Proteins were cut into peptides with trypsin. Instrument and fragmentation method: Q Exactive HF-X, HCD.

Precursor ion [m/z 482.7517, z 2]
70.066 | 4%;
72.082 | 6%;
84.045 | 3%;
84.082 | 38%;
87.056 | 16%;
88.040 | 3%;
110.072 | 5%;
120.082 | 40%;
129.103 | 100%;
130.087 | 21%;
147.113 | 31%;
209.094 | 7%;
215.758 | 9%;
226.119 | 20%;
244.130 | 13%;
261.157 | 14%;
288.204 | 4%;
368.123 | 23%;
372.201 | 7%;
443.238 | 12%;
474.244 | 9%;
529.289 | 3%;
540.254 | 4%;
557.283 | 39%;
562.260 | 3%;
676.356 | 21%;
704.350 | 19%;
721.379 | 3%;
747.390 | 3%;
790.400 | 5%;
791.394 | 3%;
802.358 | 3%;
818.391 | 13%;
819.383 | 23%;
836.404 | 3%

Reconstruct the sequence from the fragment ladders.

Precursor record: m/z 482.7517 | charge 2+ | neutral mass 963.489 Da.

b series | from N-terminus | start H+ (1.007):
b(n) 372.201: +371.194 = a stretch that the mass alone does not identify
b(n) 443.238: +71.037 = A
b(n) 557.283: +114.045 = N
b(n) 704.350: +147.067 = F
b(n) 818.391: +114.041 = N
Gap between the last b ion and the whole peptide (MH+, less water): 128.09 = K

These singly charged ions give only part of the sequence: {371.194}ANFNK.

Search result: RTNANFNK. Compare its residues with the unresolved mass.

The gap of 371.194 is RTN, calculated 371.192.
The peptide's calculated mass is 963.489 Da.

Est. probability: 0.98
Annotated peaks:
mz,ion
84.082,imm. K-17
87.056,imm. N
120.082,imm. F
129.103,y1-18
130.087,y1-17
147.113,y1
244.130,y2-17
261.157,y2
372.201,b3
443.238,b4
474.244,prec-17^2
529.289,a5
540.254,b5-17
557.283,b5
676.356,a6
704.350,b6
790.400,a7
818.391,b7